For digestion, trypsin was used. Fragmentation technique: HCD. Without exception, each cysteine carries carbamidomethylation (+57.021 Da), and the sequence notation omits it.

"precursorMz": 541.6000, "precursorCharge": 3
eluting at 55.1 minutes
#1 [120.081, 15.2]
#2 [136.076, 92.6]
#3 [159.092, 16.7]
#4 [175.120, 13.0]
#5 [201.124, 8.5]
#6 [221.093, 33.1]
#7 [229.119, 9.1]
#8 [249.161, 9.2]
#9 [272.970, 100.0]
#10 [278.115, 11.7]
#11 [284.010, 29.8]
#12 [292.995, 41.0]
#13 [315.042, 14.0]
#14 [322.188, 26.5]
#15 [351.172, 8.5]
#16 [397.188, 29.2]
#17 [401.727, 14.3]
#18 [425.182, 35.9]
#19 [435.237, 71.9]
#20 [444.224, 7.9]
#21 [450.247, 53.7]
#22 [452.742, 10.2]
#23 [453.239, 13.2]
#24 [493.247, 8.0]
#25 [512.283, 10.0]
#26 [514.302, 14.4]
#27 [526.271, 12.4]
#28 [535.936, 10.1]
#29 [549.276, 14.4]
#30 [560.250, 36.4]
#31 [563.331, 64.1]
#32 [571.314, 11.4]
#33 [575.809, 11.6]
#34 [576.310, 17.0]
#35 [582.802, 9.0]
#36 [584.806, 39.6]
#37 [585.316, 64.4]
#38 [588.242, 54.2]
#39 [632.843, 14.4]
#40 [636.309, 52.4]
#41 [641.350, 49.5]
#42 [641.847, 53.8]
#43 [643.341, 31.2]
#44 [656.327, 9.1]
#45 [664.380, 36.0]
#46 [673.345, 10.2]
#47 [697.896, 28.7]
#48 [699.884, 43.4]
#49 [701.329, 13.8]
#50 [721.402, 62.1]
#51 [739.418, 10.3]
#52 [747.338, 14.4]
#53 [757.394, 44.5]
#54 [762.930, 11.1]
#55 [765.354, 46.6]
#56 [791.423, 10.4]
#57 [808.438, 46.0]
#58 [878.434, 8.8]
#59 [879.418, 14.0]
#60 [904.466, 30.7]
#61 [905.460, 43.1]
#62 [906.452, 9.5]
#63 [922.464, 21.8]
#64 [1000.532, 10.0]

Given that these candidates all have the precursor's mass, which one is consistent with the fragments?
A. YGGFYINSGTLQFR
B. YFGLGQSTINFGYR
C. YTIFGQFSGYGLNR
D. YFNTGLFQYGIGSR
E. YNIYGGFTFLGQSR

Answer: A (YGGFYINSGTLQFR).

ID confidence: 0.90
Annotated peaks:
- y1, 175.120
- y2, 322.188
- y3, 450.247
- y4, 563.331
- y5, 664.380
- y6, 721.402
- y7, 808.438
- y11²⁺, 673.345
- b2, 221.093
- b3, 278.115
- b4, 425.182
- b5, 588.242
- b6, 701.329
- y8-H2O, 904.466
- y8-NH3, 905.460
- y8-H2O²⁺, 452.742
- a4, 397.188
- a5, 560.250
- prec-NH3³⁺, 535.936
- imm F, 120.081
- imm Y, 136.076